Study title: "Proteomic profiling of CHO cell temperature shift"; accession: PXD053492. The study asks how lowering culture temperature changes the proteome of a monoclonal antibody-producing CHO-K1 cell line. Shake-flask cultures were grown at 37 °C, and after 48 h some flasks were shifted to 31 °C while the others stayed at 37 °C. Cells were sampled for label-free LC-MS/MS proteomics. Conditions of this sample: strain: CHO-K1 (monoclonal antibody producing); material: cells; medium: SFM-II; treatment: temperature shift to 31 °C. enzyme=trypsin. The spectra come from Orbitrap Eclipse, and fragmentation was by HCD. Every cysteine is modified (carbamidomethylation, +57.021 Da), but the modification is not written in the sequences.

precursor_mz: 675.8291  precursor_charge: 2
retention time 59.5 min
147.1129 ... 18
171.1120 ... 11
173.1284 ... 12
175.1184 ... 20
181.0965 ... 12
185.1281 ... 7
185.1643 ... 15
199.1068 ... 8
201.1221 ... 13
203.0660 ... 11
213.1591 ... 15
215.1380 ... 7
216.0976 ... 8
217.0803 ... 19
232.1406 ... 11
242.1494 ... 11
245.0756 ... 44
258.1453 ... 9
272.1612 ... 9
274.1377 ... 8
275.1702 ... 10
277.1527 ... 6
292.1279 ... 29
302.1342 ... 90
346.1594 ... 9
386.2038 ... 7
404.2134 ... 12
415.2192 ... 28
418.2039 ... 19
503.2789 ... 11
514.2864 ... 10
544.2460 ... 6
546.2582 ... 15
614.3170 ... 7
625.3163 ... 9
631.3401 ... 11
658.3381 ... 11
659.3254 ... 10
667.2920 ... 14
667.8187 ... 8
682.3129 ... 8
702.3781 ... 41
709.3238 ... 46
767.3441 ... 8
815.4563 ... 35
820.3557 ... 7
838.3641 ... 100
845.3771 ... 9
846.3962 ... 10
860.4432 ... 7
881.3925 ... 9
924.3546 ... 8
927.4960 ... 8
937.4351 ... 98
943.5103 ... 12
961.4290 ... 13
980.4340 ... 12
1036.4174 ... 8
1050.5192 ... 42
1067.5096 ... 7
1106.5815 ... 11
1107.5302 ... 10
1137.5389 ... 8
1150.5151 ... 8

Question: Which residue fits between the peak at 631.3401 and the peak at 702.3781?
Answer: The distance between the peaks is 71.0380, which fits the residue mass of alanine (A), 71.0371.

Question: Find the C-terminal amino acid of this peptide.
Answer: Lysine, i.e. K.

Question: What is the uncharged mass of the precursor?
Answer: M = (m/z − 1.00728) × 2 = 1349.644 Da.

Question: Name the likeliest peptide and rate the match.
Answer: DEYQLAQVEQK (confidence 0.99)

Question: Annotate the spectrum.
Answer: 147.1129 (y1+) | 275.1702 (y2+) | 404.2134 (y3+) | 503.2789 (y4+) | 631.3401 (y5+) | 702.3781 (y6+) | 815.4563 (y7+) | 943.5103 (y8+) | 1106.5815 (y9+) | 245.0756 (b2+) | 258.1453 (y2-NH3+) | 386.2038 (y3-H2O+) | 614.3170 (y5-NH3+) | 217.0803 (a2+)

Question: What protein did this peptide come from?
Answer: Nucleolar RNA helicase 2 (LOC100774208, A0A8C2MB35), residues 540 to 550 (shared; other genes: 1).